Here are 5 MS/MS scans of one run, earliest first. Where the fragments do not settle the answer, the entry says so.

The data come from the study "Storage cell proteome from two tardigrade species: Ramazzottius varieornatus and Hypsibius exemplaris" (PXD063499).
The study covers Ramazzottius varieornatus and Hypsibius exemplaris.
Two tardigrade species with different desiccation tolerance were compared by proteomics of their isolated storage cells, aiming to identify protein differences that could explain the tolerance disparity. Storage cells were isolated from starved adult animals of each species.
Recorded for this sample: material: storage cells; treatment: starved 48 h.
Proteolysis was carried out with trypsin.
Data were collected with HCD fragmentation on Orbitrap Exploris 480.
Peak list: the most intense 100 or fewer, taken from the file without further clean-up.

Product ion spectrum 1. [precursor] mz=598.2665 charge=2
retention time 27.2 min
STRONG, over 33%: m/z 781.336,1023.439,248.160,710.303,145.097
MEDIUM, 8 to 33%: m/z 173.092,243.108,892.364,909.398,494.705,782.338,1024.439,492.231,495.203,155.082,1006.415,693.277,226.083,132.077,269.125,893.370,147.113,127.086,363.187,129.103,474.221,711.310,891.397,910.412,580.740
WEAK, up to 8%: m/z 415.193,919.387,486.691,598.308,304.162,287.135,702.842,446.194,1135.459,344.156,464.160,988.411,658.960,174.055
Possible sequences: {"ATNQAW[Dioxidation]EDTK": "probable, 90%"}
PTMs: dioxidation on W6 | Theoretical neutral mass: 1194.5153 Da | Intensity explained: 78%
Peaks accounted for: {"147.113": "y1", "248.160": "y2", "363.187": "y3", "492.231": "y4", "710.303": "y5", "781.336": "y6", "909.398": "y7", "1023.439": "y8", "173.092": "b2", "287.135": "b3", "415.193": "b4", "129.103": "y1-H2O", "474.221": "y4-H2O", "693.277": "y5-NH3", "892.364": "y7-NH3", "446.194": "y7-H2O 2+", "1006.415": "y8-NH3", "155.082": "b2-H2O", "269.125": "b3-H2O", "145.097": "a2", "243.108": "int NQ", "344.156": "int TNQ", "711.310": "y5 M+1", "782.338": "y6 M+1", "893.370": "y7-NH3 M+1", "1024.439": "y8 M+1"}

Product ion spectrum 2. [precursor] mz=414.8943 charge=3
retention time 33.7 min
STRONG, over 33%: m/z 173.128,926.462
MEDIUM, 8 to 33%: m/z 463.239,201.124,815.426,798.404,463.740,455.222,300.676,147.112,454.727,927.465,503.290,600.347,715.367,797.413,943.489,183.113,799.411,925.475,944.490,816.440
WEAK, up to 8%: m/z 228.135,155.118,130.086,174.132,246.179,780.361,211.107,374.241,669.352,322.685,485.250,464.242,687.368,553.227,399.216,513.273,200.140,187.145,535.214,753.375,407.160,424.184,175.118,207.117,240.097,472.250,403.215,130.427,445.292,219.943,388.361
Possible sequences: {"VTVQQT[Dehydrated]TEQVK": "uncertain, 45%", "VTVQQTT[Dehydrated]EQVK": "uncertain, 45%"}
Positional isomers that this scan does not fully resolve.
Peaks accounted for (first sequence): {"147.112": "y1", "246.179": "y2", "374.241": "y3", "503.290": "y4", "687.368": "y6", "815.426": "y7", "943.489": "y8", "472.250": "y8 2+", "201.124": "b2", "130.086": "y1-NH3", "669.352": "y6-H2O", "797.413": "y7-H2O", "798.404": "y7-NH3", "399.216": "y7-H2O 2+", "925.475": "y8-H2O", "926.462": "y8-NH3", "463.239": "y8-H2O 2+", "513.273": "y9-NH3 2+", "183.113": "b2-H2O", "173.128": "a2", "200.140": "int VQ-CO", "228.135": "int VQ", "174.132": "a2 M+1", "463.740": "y8-H2O 2+ M+1", "464.242": "y8-H2O 2+ M+2", "799.411": "y7-NH3 M+1", "927.465": "y8-NH3 M+1", "944.490": "y8 M+1"}

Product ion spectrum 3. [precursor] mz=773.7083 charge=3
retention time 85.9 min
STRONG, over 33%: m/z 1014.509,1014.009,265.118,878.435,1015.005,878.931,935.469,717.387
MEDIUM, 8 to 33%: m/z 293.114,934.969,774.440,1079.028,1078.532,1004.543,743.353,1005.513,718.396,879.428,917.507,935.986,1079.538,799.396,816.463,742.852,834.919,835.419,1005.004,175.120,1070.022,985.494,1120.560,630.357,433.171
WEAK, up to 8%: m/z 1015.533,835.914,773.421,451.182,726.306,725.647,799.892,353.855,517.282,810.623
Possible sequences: {"YEGTLSAISQQDSTVSLENVR, carrying a sodium ion in place of a proton (+21.982 Da) at an undetermined site": "probable, 90%"}
Peaks accounted for: {"175.120": "y1", "517.282": "y4", "630.357": "y5", "717.387": "y6", "816.463": "y7", "917.507": "y8", "1004.543": "y9", "742.852": "y13 2+", "799.396": "y14 2+", "834.919": "y15 2+", "878.435": "y16 2+", "934.969": "y17 2+", "985.494": "y18 2+", "1014.009": "y19 2+", "1078.532": "y20 2+", "293.114": "b2", "451.182": "b4", "1005.004": "y19-H2O 2+", "1005.513": "y19-NH3 2+", "1070.022": "y20-NH3 2+", "433.171": "b4-H2O", "265.118": "a2", "718.396": "y6 M+1", "743.353": "y13 2+ M+1", "799.892": "y14 2+ M+1", "835.419": "y15 2+ M+1", "835.914": "y15 2+ M+2", "878.931": "y16 2+ M+1", "879.428": "y16 2+ M+2", "935.469": "y17 2+ M+1", "1014.509": "y19 2+ M+1", "1015.005": "y19 2+ M+2", "1079.028": "y20 2+ M+1", "1079.538": "y20 2+ M+2"}

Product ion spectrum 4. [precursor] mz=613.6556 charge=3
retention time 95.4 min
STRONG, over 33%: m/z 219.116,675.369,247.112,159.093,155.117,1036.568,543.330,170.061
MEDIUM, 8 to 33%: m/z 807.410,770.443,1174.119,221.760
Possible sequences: {"M[Oxidation]VELALEEHNLPWLK as its M+1 isotope": "probable, 85%", "something else": "outside chance, 15%"}
PTMs: oxidation on M1 | Theoretical neutral mass: 1836.9444 Da | Intensity explained: 68%
Peaks accounted for: {"543.330": "y4", "770.443": "y6", "1036.568": "y8", "675.369": "y11 2+", "247.112": "b2", "219.116": "a2", "159.093": "immonium W"}

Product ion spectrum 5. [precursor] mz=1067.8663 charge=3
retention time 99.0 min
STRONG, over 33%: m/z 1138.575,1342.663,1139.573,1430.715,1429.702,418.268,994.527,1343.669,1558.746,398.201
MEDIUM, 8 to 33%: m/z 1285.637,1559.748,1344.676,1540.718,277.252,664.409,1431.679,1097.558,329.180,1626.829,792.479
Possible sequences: {"SIQSIGQSPNTSGISSVQSGFGSSQDFVGTLK as its M+1 isotope": "probable, 85%", "something else": "outside chance, 15%"}
PTMs: none | Theoretical neutral mass: 3199.5633 Da | Intensity explained: 80%
Peaks accounted for: {"418.268": "y4", "664.409": "y6", "994.527": "y9", "1138.575": "y11", "1285.637": "y12", "1342.663": "y13", "1429.702": "y14", "329.180": "b3", "1540.718": "y15-NH3", "398.201": "b4-H2O", "1626.829": "b17-NH3", "1139.573": "y11 M+1", "1343.669": "y13 M+1", "1344.676": "y13 M+2", "1430.715": "y14 M+1"}